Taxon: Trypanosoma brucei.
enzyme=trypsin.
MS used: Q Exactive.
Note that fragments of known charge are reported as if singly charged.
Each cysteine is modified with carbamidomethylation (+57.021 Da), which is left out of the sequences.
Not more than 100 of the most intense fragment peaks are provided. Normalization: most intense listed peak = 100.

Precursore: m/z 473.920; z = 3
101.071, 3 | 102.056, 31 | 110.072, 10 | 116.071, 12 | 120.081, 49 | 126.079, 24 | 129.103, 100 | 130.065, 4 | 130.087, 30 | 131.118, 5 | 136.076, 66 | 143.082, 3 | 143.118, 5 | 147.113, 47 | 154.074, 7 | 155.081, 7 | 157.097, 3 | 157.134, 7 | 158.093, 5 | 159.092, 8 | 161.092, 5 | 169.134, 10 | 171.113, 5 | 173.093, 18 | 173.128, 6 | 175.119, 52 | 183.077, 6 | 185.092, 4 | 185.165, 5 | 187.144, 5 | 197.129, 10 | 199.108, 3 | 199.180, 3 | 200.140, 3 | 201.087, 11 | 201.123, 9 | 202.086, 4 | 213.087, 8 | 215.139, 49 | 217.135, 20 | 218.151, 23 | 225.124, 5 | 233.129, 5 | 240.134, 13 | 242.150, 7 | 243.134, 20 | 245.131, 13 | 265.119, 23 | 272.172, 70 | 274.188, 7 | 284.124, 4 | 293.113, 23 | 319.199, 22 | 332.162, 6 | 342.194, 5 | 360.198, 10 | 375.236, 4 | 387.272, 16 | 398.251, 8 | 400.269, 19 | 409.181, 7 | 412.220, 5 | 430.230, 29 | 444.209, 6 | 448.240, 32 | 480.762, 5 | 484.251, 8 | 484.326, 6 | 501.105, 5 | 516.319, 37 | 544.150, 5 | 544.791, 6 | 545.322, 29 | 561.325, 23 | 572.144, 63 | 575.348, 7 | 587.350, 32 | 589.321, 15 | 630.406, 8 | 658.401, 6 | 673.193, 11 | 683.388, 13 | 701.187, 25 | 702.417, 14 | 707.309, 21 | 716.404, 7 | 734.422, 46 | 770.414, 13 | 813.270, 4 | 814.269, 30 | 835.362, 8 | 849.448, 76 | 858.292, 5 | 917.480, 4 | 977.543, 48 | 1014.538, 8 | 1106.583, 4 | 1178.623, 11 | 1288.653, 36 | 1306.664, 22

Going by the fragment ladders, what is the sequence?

The precursor sits at m/z 473.920 with charge 3+, so the neutral mass is 1418.738 Da.

y series, C-terminal end first, starting from the mass of water plus a proton (19.018):
y1 175.119: +156.101 = R
y2 274.188: +99.069 = V
y3 387.272: +113.084 = L/I
y4 516.319: +129.047 = E
y5 587.350: +71.031 = A
y6 734.422: +147.072 = F
y7 849.448: +115.026 = D
y8 977.543: +128.095 = K
y9 1106.583: +129.040 = E
y11 1306.664: +200.081 = a gap, perhaps A + E
From: last y ion; to: whole peptide (MH+); difference: 113.08 = L/I

Sequence with mass gaps: L[gap 200.081]EKDFAELVR. Mass does not tell L from I, so L stands for either.

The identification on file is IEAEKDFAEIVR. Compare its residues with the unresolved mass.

EA weighs 200.080, for the gap of 200.081.
Whole peptide: calculated 1418.741 Da, measured 1418.738.

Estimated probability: 0.99
Assignments:
m/z 849.448: y7
m/z 175.119: y1
m/z 120.081: imm(F)
m/z 215.139: a2
m/z 977.543: y8
m/z 734.422: y6
m/z 516.319: y4
m/z 1288.653: y11-H2O
m/z 587.350: y5
m/z 102.056: imm(E)
m/z 1306.664: y11
m/z 243.134: b2
m/z 387.272: y3
m/z 274.188: y2
m/z 716.404: y6-H2O
m/z 444.209: b8-NH3²⁺
m/z 544.791: y9-H2O²⁺
m/z 480.762: y8-NH3²⁺
m/z 158.093: y1-NH3
m/z 225.124: b2-H2O
m/z 1106.583: y9